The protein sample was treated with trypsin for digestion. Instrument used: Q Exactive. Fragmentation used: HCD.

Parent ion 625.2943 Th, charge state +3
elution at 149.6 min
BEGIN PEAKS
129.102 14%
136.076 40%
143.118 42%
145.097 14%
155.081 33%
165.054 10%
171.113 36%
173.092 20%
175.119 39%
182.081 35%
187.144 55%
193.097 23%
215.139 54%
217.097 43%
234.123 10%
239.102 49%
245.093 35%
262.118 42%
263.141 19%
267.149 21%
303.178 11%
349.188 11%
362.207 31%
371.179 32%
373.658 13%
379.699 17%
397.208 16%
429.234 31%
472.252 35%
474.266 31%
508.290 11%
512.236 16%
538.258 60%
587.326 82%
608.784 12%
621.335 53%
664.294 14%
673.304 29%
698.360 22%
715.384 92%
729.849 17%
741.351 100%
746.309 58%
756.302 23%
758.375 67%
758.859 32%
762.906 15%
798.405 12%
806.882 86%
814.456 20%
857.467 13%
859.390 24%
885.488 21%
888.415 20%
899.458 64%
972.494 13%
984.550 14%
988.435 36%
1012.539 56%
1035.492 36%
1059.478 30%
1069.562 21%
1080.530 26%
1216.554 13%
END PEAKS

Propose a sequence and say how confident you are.
FNPGLEDEDVHFAVER (confidence 0.99)

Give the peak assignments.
{"175.119": "y1", "474.266": "y4", "621.335": "y5", "379.699": "y6^2", "857.467": "y7", "429.234": "y7^2", "972.494": "y8", "1216.554": "y10", "608.784": "y10^2", "673.304": "y11^2", "729.849": "y12^2", "806.882": "y14^2", "538.258": "y14^3", "262.118": "b2", "664.294": "y11-18^2", "245.093": "b2-17", "234.123": "a2", "397.208": "internal PGLE", "512.236": "internal PGLED"}